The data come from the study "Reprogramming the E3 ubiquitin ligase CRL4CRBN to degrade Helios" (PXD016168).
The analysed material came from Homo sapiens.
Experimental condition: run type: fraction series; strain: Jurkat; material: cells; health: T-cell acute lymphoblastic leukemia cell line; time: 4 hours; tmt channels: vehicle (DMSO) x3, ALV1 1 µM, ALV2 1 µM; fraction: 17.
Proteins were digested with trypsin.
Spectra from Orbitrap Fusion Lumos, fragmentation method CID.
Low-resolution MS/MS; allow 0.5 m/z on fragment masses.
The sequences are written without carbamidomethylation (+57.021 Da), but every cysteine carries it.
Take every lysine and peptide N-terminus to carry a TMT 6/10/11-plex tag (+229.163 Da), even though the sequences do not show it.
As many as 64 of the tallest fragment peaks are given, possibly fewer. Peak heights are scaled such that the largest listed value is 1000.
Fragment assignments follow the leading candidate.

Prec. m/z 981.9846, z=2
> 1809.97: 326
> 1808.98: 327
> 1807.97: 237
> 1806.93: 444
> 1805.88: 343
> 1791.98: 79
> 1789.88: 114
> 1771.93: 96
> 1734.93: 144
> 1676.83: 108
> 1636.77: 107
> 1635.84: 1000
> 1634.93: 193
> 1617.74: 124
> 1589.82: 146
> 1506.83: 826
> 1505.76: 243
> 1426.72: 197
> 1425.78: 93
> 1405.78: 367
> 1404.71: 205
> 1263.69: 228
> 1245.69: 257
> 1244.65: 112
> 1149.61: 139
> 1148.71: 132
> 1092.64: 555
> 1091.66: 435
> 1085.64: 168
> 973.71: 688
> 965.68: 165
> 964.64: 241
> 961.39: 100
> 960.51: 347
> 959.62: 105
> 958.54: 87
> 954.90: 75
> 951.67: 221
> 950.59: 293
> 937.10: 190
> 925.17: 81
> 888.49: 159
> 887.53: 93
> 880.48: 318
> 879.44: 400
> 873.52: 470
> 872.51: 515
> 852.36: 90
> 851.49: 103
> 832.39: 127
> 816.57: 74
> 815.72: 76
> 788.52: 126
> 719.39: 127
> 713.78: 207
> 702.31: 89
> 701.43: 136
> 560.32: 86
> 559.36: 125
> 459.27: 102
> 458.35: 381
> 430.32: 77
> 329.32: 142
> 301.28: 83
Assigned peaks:
a(1)	301.28
b(1)	329.32
a(2)	430.32
b(2)	458.35
b(2) M+1	459.27
b(3)	559.36
y(5) or b(4)-H2O	701.43
b(4)	719.39
a(5)	851.49
y(7)	872.51
b(5)	879.44
a(6)	950.59
b(6)-H2O	960.51
b(6)-H2O M+1	961.39
b(7)	1091.66
b(8)	1148.71
y(10)	1244.65
b(9)-NH3	1245.69
y(11)	1404.71
b(10)	1425.78
y(12)	1505.76
y(13)-NH3	1617.74
y(13)	1634.93
b(13)-NH3	1771.93
Putative IDs: {"VETCCVIGNYYSLR": "firm, 99%"}
Formula: C82[13C]4H136N21[15N]O26S2
Precursor error: +0.2 ppm
Share of listed intensity explained: 33%
Backbone bonds with an ion: 8 of 13
Protein: Cell division cycle protein 23 homolog (CDC23, Q9UJX2)
Location: 331-344
Neutral mass: 1961.955 Da